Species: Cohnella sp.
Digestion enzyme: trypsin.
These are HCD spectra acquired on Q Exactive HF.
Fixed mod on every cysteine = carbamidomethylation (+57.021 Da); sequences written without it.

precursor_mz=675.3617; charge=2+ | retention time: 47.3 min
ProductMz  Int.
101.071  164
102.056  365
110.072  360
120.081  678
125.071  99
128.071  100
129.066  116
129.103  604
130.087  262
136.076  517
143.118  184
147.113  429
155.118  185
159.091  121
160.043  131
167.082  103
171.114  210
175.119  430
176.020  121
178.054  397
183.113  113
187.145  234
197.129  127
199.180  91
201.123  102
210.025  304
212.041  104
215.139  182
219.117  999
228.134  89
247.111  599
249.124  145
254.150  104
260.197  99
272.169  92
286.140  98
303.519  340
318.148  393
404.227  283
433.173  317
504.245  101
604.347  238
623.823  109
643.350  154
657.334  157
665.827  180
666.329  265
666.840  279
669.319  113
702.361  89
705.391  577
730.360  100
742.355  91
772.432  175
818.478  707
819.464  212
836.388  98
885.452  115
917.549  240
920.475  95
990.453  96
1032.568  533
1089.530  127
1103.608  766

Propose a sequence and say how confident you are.
M[Oxidation]VADVLTTVGATR
Assignment confidence: very strong

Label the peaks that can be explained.
175.119 y1; 183.113 b2-CH4SO; 219.117 a2; 228.134 int VGA; 247.111 b2; 254.150 b3-CH4SO; 286.140 int VAD; 318.148 b3; 404.227 y4; 433.173 b4; 604.347 y6; 666.840 precursor-NH3(2+); 705.391 y7; 818.478 y8; 917.549 y9; 1032.568 y10; 1103.608 y11